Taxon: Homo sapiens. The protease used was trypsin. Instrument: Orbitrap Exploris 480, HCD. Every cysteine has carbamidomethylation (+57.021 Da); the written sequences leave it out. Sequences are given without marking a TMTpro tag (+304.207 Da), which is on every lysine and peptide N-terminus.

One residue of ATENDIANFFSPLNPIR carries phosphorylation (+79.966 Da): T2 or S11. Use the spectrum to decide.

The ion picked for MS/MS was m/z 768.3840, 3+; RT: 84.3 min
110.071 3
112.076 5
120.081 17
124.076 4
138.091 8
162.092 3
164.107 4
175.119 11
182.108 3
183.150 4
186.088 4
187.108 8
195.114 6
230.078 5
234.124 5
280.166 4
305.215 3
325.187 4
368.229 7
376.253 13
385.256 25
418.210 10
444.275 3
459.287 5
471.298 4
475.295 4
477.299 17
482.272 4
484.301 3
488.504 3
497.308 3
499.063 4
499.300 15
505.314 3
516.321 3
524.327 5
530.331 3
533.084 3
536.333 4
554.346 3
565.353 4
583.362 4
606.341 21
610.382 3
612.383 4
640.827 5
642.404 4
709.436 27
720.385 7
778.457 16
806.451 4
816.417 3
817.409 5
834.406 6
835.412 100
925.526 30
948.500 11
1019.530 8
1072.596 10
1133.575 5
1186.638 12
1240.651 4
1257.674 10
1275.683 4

b2 at 477.299, b3 at 606.341 and b5 at 835.412 can be explained by S11 but not by T2. The site is S11, and the peptide is written ATENDIANFFS[Phospho]PLNPIR.

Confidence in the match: 0.99
Peak identities: 120.081 (Imm-F); 175.119 (y1); 186.088 (internal AN); 230.078 (internal ND); 305.215 (cleaved tag); 325.187 (internal PLN); 368.229 (y3-NH3); 376.253 (b1); 385.256 (y3); 459.287 (b2-H2O); 477.299 (b2); 482.272 (y4-NH3); 499.300 (y4); 606.341 (b3); 612.383 (y5); 709.436 (y6); 720.385 (b4); 778.457 (y7-H3PO4); 817.409 (b5-H2O); 835.412 (b5); 925.526 (y8-H3PO4); 948.500 (b6); 1019.530 (b7); 1072.596 (y9-H3PO4); 1133.575 (b8); 1186.638 (y10-H3PO4); 1257.674 (y11-H3PO4)